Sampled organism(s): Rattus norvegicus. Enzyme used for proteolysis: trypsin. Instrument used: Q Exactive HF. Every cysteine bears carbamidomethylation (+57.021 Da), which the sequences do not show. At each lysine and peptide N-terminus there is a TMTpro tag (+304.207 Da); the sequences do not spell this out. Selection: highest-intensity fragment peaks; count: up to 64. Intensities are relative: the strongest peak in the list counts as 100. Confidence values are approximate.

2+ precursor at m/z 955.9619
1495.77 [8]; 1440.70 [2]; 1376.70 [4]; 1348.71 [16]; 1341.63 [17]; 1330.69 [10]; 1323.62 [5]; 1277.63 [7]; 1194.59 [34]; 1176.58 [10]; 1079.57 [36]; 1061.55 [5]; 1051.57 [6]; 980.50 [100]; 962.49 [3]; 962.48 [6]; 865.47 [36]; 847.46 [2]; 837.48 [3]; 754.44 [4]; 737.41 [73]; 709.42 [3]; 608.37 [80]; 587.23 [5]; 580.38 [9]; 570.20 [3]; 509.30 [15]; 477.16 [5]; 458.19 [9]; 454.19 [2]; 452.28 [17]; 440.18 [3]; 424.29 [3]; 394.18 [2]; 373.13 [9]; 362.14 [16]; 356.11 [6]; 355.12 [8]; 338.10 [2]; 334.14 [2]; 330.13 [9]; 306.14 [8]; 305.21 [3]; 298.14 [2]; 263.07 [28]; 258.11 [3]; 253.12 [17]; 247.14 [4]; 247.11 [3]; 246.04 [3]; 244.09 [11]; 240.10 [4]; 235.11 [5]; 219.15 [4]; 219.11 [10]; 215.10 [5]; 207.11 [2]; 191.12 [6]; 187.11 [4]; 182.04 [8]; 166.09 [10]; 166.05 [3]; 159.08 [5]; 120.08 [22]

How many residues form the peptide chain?
Residues: 14.

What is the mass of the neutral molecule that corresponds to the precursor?
Taking the proton mass 1.00728 off the m/z and then multiplying by 2 gives 1909.909 Da.

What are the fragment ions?
166.09 y_1 +F | 253.12 y_2 +S | 452.28 b_1 +F | 509.30 b_2 +G | 608.37 b_3 +V | 737.41 b_4 +E | 865.47 b_5 +Q | 980.50 b_6 +D | 1079.57 b_7 +V | 1194.59 b_8 +D | 1341.63 b_9 +M[Oxidation] | 1440.70 b_10 +V | 235.11 y_2-H2O | 306.14 y_3-H2O | 847.46 b_5-H2O | 962.49 b_6-H2O | 1061.55 b_7-H2O | 1176.58 b_8-H2O | 1277.63 b_9-CH4SO | 1323.62 b_9-H2O | 1376.70 b_10-CH4SO | 424.29 a_1 | 580.38 a_3 | 709.42 a_4 | 837.48 a_5 | 1051.57 a_7 | 159.08 int AS | 187.11 int DV-CO | 191.12 int FA-CO | 215.10 int DV | 219.11 int FA | 219.15 int VF-CO | 240.10 int EQ-H2O | 244.09 int QD | 247.11 int M[Oxidation]V | 247.14 int VF | 258.11 int EQ | 263.07 int DM[Oxidation] | 330.13 int DVD | 355.12 int EQD-H2O | 362.14 int VDM[Oxidation] | 373.13 int EQD | 394.18 int M[Oxidation]VF | 458.19 int QDVD | 477.16 int DVDM[Oxidation] | 120.08 imm F | 305.21 tag ion

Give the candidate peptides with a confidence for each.
FGVEQDVDM[Oxidation]VFASF
Posterior probability: 99%

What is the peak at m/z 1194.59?
That's b_8 at m/z 1194.59, in other words the first 8 residues (FGVEQDVD), charge 1+.